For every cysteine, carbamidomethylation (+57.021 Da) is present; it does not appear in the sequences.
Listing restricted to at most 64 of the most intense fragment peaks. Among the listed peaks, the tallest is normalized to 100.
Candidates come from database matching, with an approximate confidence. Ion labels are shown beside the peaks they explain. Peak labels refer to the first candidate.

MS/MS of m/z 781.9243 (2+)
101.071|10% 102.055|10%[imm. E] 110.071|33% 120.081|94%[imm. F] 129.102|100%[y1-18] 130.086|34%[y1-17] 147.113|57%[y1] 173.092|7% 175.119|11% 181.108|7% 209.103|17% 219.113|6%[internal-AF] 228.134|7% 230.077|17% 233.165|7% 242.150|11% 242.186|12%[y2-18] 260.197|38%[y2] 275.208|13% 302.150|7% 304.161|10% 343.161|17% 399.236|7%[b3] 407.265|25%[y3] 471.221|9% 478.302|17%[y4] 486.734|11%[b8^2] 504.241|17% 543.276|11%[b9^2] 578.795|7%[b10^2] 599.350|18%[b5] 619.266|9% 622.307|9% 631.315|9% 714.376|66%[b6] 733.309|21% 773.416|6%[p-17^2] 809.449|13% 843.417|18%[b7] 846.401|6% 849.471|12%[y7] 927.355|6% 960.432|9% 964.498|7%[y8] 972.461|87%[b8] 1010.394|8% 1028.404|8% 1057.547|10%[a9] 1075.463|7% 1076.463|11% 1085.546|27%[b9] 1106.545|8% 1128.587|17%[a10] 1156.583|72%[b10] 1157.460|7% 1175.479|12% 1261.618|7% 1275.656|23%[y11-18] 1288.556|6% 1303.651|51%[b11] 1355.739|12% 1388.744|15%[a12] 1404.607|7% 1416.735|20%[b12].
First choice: RIESLN(deam)EEIAFLK (confidence 99%)
Modifications: deamidation on N6 | Chemical formula: C70H115N17O23 | Intensity explained: 70% | Backbone bonds with an ion: 9 of 12 | Protein match: Desmin (DES, P17661) | Observed mass: 1561.834 Da

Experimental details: The sample under study is from Homo sapiens. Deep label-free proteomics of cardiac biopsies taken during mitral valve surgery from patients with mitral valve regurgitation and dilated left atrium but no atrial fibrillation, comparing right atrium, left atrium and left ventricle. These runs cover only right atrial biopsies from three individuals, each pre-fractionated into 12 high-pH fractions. Sample conditions: material: right atrium biopsy; clinical group: mitral valve regurgitation; fraction: 9. The protease here was trypsin. Instrument: Q Exactive; fragmentation: HCD.